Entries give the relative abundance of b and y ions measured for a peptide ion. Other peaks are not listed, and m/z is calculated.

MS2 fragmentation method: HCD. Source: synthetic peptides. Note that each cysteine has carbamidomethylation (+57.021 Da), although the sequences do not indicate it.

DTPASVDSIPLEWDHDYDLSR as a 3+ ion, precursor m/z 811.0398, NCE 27
- 175.119, 2 "y1+"
- 217.082, 11 "b2+"
- 314.135, 5 "b3+"
- 375.235, 11 "y3+"
- 385.172, 8 "b4+"
- 453.209, 6 "y7++"
- 472.204, 2 "b5+"
- 603.762, 6 "y9++"
- 653.325, 8 "y5+"
- 668.284, 5 "y10++"
- 724.826, 3 "y11++"
- 768.352, 5 "y6+"
- 773.352, 100 "y12++"
- 829.894, 9 "y13++"
- 873.410, 18 "y14++"
- 905.411, 9 "y7+"
- 930.924, 45 "y15++"
- 980.458, 23 "y16++"
- 1020.438, 8 "y8+"
- 1023.974, 47 "y17++"
- 1059.492, 18 "y18++"
- 1108.019, 20 "y19++"
- 1206.517, 8 "y9+"
- 1335.560, 3 "y10+"
- 1545.697, 26 "y12+"

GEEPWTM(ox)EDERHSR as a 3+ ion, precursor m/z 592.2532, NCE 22
- 187.071, 31 "b2+"
- 316.114, 12 "b3+"
- 342.680, 5 "y5++"
- 538.233, 3 "y8++"
- 588.757, 10 "y9++"
- 681.796, 9 "y10++"
- 730.323, 100 "y11++"
- 794.844, 19 "y12++"

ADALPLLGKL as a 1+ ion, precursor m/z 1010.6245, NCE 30
- 187.071, 2 "b2+"
- 258.108, 28 "b3+"
- 260.197, 8 "y2+"
- 317.218, 16 "y3+"
- 371.193, 18 "b4+"
- 430.302, 23 "y4+"
- 468.245, 21 "b5+"
- 543.386, 2 "y5+"
- 581.329, 33 "b6+"
- 640.439, 100 "y6+"
- 694.413, 16 "b7+"
- 751.435, 5 "b8+"
- 753.523, 5 "y7+"
- 824.560, 9 "y8+"
- 879.530, 4 "b9+"

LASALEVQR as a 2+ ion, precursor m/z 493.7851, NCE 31
- 175.119, 7 "y1+"
- 185.128, 49 "b2+"
- 272.160, 14 "b3+"
- 303.178, 6 "y2+"
- 322.690, 6 "y5++"
- 343.198, 5 "b4+"
- 401.725, 1 "y7++"
- 402.246, 19 "y3+"
- 531.289, 43 "y4+"
- 644.373, 43 "y5+"
- 715.410, 22 "y6+"
- 802.442, 100 "y7+"
- 873.479, 27 "y8+"

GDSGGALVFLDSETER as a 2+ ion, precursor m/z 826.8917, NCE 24
- 175.119, 2 "y1+"
- 260.088, 1 "b3+"
- 304.162, 1 "y2+"
- 374.131, 3 "b5+"
- 405.209, 3 "y3+"
- 445.168, 13 "b6+"
- 534.252, 2 "y4+"
- 558.252, 25 "b7+"
- 621.284, 11 "y5+"
- 657.320, 29 "b8+"
- 697.352, 1 "y13++"
- 736.311, 22 "y6+"
- 740.868, 3 "y14++"
- 804.389, 8 "b9+"
- 849.395, 26 "y7+"
- 917.473, 6 "b10+"
- 996.463, 100 "y8+"
- 1032.500, 2 "b11+"
- 1095.532, 51 "y9+"
- 1208.616, 24 "y10+"
- 1279.653, 5 "y11+"
- 1336.674, 2 "y12+"

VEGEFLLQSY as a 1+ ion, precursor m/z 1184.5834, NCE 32
- 182.081, 45 "y1+"
- 229.118, 85 "b2+"
- 269.113, 18 "y2+"
- 286.140, 60 "b3+"
- 397.172, 65 "y3+"
- 415.182, 100 "b4+"
- 510.256, 20 "y4+"
- 562.251, 62 "b5+"
- 623.340, 5 "y5+"
- 675.335, 75 "b6+"
- 770.408, 12 "y6+"
- 788.419, 20 "b7+"
- 916.477, 5 "b8+"

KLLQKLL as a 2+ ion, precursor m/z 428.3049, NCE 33
- 132.102, 36 "y1+"
- 242.186, 22 "b2+"
- 245.186, 28 "y2+"
- 362.758, 17 "b6++"
- 373.281, 61 "y3+"
- 483.329, 100 "b4+"
- 501.340, 19 "y4+"
- 611.424, 61 "b5+"
- 614.424, 36 "y5+"
- 724.508, 14 "b6+"
- 727.508, 19 "y6+"